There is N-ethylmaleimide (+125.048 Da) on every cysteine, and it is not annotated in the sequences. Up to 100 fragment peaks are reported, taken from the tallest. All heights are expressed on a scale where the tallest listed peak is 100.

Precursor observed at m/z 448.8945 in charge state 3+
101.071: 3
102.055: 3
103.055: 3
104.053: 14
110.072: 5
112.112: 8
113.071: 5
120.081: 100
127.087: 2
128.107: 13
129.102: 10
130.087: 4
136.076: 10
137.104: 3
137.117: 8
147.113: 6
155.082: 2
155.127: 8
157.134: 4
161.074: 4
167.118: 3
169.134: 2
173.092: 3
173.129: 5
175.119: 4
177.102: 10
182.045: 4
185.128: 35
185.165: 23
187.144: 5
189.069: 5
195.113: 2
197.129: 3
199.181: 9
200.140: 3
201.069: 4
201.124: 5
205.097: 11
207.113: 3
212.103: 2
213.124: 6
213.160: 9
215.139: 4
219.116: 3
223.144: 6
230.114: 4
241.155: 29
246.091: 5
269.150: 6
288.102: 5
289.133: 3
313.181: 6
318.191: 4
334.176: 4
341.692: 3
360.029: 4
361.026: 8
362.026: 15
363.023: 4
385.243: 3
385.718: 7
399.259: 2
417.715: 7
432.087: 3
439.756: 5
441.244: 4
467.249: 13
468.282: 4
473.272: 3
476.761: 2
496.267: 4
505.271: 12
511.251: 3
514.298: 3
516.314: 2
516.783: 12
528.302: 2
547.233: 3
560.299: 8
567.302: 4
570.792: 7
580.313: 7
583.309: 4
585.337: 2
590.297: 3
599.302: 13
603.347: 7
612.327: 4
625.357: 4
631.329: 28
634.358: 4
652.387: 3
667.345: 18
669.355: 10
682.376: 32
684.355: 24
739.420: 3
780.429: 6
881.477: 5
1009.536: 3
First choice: FGMGATLSGTM(+15.99)KK
Probability: 99%
Chemical formula: C57H97N15O18S2
Calculated mass: 1343.6577 Da
Error: +2.9 ppm
Share of listed intensity explained: 35%
Backbone bonds with an ion: 9 of 12
Peak labels: 147.11 -> y1 +K, 580.31 -> y5, 667.35 -> y6 +S, 334.18 -> y6++, 780.43 -> y7 +L, 881.48 -> y8 +T, 441.24 -> y8++, 476.76 -> y9++ +A, 1009.54 -> y10 +G, 505.27 -> y10++, 570.79 -> y11++ +M, 599.30 -> y12++ +G, 205.10 -> b2 +FG, 129.10 -> y1-H2O, 130.09 -> y1-NH3, 516.31 -> y5-CH4SO, 603.35 -> y6-CH4SO, 473.27 -> y10-CH4SO++, 496.27 -> y10-H2O++, 567.30 -> y12-CH4SO++, 590.30 -> y12-H2O++, 547.23 -> b6-H2O, 177.10 -> a2, 212.10 -> internal GAT-H2O, 230.11 -> internal GAT, 246.09 -> internal GMG, 104.05 -> Imm-M, 120.08 -> Imm-F

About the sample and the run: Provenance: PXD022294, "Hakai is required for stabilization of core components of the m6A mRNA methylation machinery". The specimen is from Drosophila melanogaster. Experimental condition: strain: S2R+; material: cells; silac mix: Hakai knockdown (heavy) vs lacZ control knockdown (light), forward. Proteolysis was carried out with trypsin. The peptide ions were fragmented by HCD; the mass spectrometer was Q Exactive Plus.